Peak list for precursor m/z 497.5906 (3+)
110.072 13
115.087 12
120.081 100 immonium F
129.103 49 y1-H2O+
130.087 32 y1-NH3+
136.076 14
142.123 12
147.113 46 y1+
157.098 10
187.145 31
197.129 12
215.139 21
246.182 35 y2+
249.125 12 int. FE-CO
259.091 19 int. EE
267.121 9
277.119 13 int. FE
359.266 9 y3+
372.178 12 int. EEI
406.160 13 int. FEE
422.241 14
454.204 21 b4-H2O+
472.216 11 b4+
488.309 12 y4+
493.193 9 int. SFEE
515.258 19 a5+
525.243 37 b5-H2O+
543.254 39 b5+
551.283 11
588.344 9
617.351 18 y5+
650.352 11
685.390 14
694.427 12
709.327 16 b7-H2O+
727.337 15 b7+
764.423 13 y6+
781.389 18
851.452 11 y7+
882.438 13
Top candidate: EGREAPSFEEIVK (0.99)
Calculated mass: 1489.7413 Da
Explained intensity: 71%
Backbone bonds with an ion: 9 of 12
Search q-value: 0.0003
Protein match: Putative dihem cytochrome c (NITMOv2_3642, A0A0K2GGR8)
Position in protein: 283-295
Observed mass: 1489.750 Da
Residues whose order the peaks leave open: E1-E4

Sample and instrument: Derived from Nitrospira moscoviensis. The sample: strain: M-1; genome: NZ_CP011801.1; material: cells; medium: NOB mineral salts medium with nitrite; setting: membrane bioreactor, steady state; extract: membrane protein fraction (DDM solubilised). Cleaved with trypsin. Measurements were performed with Q Exactive as the instrument.